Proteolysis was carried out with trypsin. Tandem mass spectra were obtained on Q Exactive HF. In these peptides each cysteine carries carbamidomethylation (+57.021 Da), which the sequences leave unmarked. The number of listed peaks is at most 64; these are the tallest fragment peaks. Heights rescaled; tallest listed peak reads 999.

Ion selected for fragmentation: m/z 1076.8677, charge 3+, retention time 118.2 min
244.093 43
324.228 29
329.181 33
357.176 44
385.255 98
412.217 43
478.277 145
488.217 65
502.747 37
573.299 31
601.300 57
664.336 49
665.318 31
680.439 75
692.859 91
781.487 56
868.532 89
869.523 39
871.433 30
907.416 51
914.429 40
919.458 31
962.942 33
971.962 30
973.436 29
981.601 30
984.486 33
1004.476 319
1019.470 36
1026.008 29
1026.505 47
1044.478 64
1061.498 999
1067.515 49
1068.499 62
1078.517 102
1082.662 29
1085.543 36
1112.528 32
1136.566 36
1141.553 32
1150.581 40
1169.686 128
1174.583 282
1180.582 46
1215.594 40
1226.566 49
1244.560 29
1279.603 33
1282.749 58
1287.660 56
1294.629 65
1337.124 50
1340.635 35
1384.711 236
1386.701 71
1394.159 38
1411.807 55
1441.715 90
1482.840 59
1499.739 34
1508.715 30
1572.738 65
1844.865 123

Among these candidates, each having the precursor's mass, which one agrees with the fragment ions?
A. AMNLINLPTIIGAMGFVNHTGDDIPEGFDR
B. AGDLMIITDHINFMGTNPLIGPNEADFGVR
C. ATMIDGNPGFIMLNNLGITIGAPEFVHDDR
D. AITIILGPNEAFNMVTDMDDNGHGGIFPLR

B
The counts of b and y ions that match are 0 for A, 20 for B, 0 for C and 2 for D.

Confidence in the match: very strong
Assignments: 244.09 (b3+); 324.23 (internal PLI); 329.18 (a4+); 357.18 (b4+); 478.28 (y4+); 488.22 (b5+); 502.75 (y9++); 601.30 (b6+); 664.34 (y6+); 692.86 (y13++); 907.42 (y8+); 914.43 (b17-NH3++); 962.94 (b18-NH3++); 1004.48 (y9+); 1044.48 (y10-NH3+); 1061.50 (y10+); 1067.52 (b10+); 1141.55 (y21-NH3++); 1174.58 (y11+); 1180.58 (b11+); 1287.66 (y12+); 1294.63 (b12+); 1384.71 (y13+); 1441.72 (b13+); 1572.74 (b14+); 1844.87 (b17+)